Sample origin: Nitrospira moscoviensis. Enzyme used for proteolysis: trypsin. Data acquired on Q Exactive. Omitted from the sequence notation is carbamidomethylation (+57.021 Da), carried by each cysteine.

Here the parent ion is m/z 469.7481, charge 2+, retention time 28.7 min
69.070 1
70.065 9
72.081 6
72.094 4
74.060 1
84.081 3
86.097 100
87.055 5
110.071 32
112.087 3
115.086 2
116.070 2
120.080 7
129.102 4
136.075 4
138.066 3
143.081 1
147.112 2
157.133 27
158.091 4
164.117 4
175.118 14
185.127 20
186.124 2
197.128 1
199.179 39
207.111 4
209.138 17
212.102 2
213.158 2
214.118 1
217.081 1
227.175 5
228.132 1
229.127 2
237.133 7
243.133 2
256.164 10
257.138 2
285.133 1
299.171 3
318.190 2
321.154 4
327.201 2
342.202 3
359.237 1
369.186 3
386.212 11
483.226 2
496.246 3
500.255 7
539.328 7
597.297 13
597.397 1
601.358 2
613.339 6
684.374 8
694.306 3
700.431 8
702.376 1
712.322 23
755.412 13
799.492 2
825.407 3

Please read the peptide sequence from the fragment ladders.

A neutral mass of 937.482 Da follows from the precursor at m/z 469.7481 with charge 2+.

Take water plus a proton (19.018) as the start and read the y series from the C-terminus:
y1 175.118: +156.100 = R
y? 496.246: +321.128 = a stretch of undetermined residues
y? 597.297: +101.051 = T
y? 712.322: +115.025 = D
y? 825.407: +113.085 = L/I
Gap between the last y ion and the whole peptide (MH+): 113.08 = L/I

Start at 1.007 (a proton) and follow the b series from the N-terminus:
b2 227.175: +226.168 = possibly L/I + L/I
b3 342.202: +115.027 = D

These steps get as far as LLDT[gap 321.128]R, leaving the gaps open. L stands for leucine or isoleucine, which have the same mass.

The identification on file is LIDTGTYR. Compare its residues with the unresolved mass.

Gap 321.128 -> GTY (321.132)
The peptide's calculated mass is 937.487 Da.

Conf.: 0.99
Matched peaks: 74.060 [Imm-T]; 86.097 [Imm-L/I]; 112.087 [Imm-R-NH3]; 136.075 [Imm-Y]; 158.091 [y1-NH3]; 175.118 [y1]; 199.179 [a2]; 217.081 [DT internal]; 227.175 [b2]; 321.154 [y2-NH3]; 342.202 [b3]; 496.246 [y4]; 597.297 [y5]; 694.306 [y6-H2O]; 712.322 [y6]; 825.407 [y7]